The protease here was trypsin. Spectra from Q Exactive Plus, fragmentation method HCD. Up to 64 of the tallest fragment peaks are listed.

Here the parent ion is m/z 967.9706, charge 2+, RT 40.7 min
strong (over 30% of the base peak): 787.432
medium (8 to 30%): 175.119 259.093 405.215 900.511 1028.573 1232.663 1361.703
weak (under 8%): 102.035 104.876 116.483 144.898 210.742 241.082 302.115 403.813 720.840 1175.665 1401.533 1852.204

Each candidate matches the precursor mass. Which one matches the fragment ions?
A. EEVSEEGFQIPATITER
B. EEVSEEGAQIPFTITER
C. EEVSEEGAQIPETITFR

Answer: A, EEVSEEGFQIPATITER. Matches (b and y ions) = 8 for A, 6 for B and 5 for C.

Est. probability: 99%
Peaks accounted for: 175.119 y1; 241.082 b2-H2O; 259.093 b2; 405.215 y3; 787.432 y7; 900.511 y8; 1028.573 y9; 1232.663 y11; 1361.703 y12